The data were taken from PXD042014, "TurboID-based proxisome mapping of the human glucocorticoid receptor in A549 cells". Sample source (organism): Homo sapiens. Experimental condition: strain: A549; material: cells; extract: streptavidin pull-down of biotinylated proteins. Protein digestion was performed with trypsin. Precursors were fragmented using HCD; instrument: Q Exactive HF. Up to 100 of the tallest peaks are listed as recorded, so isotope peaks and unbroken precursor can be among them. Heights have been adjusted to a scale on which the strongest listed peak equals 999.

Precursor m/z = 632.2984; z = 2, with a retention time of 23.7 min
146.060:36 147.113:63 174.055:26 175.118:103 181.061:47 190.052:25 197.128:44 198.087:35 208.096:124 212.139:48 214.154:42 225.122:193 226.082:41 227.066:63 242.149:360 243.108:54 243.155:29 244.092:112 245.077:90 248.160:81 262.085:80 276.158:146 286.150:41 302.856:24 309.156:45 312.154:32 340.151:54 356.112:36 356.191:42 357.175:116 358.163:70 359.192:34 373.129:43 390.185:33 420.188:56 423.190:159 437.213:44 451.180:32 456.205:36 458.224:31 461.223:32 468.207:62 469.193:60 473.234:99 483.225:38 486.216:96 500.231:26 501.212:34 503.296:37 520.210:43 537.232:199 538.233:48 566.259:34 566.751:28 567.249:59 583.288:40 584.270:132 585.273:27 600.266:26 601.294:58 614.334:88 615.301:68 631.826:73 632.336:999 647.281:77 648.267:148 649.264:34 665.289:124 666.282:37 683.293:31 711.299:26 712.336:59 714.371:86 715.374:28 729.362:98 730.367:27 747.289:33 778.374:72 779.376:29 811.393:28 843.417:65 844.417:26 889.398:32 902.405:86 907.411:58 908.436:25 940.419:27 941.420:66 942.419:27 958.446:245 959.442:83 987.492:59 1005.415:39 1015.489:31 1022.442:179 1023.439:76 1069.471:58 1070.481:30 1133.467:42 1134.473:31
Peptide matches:
#1 LQDEIQNM[Oxidation]KE (prob. 99%)
Modifications: oxidation on M8
Share of listed intensity explained: 45%
Bond coverage: 7 of 9
Species: Homo sapiens
Peptide ends: one end was not made by the enzyme
Marked peaks: 242.149 (b2) | 958.446 (y8-CH4SO) | 537.232 (y4) | 225.122 (b2-NH3) | 1022.442 (y8) | 423.190 (y3) | 648.267 (y5-NH3) | 276.158 (y2) | 665.289 (y5) | 357.175 (b3) | 473.234 (y4-CH4SO) | 486.216 (b4) | 714.371 (y6-CH4SO) | 959.442 (y8-CH4SO isotope) | 647.281 (y5-H2O) | 1023.439 (y8 isotope) | 778.374 (y6) | 843.417 (y7-CH4SO) | 468.207 (b4-H2O) | 469.193 (b4-NH3) | 907.411 (y7) | 601.294 (y5-CH4SO) | 340.151 (b3-NH3) | 538.233 (y4 isotope) | 520.210 (y4-NH3) | 1133.467 (y9-NH3) | 356.191 (int(IQN)) | 214.154 (a2) | 1005.415 (y8-NH3) | 359.192 (y3-CH4SO) | 889.398 (y7-H2O) | 458.224 (a4) | 1134.473 (y9-NH3 isotope) | 243.155 (b2 isotope) | 779.376 (y6 isotope) | 566.751 (y9-H2O(2+)) | 715.374 (y6-CH4SO isotope) | 844.417 (y7-CH4SO isotope)